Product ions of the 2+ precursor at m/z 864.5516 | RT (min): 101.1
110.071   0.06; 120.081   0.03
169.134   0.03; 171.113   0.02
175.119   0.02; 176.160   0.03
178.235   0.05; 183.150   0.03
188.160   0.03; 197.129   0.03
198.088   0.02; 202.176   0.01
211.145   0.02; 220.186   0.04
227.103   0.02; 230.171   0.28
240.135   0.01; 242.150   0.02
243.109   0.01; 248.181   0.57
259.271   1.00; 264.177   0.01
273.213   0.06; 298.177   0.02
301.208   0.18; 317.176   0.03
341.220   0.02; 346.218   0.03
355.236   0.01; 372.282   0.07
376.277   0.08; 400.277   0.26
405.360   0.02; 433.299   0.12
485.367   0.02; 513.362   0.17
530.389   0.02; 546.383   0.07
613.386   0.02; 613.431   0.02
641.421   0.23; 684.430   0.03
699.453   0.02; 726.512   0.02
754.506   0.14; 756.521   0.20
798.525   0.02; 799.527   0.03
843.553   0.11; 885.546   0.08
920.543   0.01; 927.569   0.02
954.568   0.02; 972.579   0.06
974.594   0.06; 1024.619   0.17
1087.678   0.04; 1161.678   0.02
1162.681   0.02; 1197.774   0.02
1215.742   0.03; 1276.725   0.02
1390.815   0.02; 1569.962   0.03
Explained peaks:
| m/z | ion |
|---|---|
| 376.277 | y1 +K[TMT6plex] |
| 433.299 | y2 +G |
| 546.383 | y3 +L |
| 756.521 | y5 +PL |
| 843.553 | y6 +S |
| 974.594 | y7 +M |
| 1087.678 | y8 +L |
| 1215.742 | y9 +Q |
| 301.208 | b1 +[TMT6plex]-A |
| 400.277 | b2 +V |
| 513.362 | b3 +I |
| 641.421 | b4 +Q |
| 754.506 | b5 +L |
| 885.546 | b6 +M |
| 972.579 | b7 +S |
| 954.568 | b7-18 |
| 273.213 | a1 |
| 372.282 | a2 |
| 485.367 | a3 |
| 726.512 | a5 |
| 171.113 | LG internal |
| 183.150 | PL-28 internal |
| 211.145 | PL internal |
| 242.150 | IQ internal |
| 298.177 | SPL internal |
| 341.220 | VIQ internal |
| 355.236 | IQL internal |
| 230.171 | cleaved tag |
Candidate peptides: {"[TMT6plex]-AVIQLMSPLLGK[TMT6plex]": "90%"}
Monoisotopic mass: 1727.0785 Da; Matched intensity: 49%; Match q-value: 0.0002; Source protein: Uncharacterized protein YlbA (ylbA, O34743); Organism: Bacillus subtilis; Residues whose order the peaks leave open: P8-L9

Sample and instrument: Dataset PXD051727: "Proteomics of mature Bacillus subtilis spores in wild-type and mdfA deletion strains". The sample originates from Bacillus subtilis PY79. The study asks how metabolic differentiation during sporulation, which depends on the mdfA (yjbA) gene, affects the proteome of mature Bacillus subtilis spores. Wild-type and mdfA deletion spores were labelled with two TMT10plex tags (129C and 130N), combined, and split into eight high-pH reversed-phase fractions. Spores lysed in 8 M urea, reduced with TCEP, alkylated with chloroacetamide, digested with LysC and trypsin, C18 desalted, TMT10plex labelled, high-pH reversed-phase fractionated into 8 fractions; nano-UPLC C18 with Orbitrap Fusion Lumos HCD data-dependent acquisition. Recorded for this sample: strain: PY79; material: mature spores; extract: high pH reversed-phase peptide fraction; fraction: 8. The proteins underwent trypsin digestion.